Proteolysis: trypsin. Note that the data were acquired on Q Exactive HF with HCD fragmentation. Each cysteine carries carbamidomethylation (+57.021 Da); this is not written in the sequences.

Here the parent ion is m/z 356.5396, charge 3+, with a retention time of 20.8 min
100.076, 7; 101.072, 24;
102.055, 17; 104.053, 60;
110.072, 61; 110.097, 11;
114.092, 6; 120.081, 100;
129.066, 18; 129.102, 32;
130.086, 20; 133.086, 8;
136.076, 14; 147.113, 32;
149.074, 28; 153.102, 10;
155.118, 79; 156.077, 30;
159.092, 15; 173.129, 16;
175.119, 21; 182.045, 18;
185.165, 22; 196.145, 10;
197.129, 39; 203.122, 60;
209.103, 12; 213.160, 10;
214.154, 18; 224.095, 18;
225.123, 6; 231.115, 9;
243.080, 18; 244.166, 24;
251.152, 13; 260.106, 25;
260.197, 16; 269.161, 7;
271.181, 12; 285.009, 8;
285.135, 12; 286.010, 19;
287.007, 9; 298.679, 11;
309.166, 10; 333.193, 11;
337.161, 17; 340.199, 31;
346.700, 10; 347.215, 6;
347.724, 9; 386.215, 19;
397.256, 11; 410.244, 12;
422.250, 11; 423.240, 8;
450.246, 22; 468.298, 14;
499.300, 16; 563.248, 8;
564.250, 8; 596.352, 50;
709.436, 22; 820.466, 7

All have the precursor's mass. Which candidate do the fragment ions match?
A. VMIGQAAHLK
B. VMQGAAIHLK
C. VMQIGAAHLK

Option C. Match counts for b and y ions: 5 for A, 5 for B and 7 for C.

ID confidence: high, 99%
Interpreted peaks:
101.072: imm. Q
104.053: imm. M
110.072: imm. H
129.102: y1-H2O
130.086: y1-NH3
147.113: y1
203.122: a2
231.115: b2
260.197: y2
298.679: y6²⁺
337.161: internal GAAH
397.256: y3
596.352: y6
709.436: y7
820.466: y8-NH3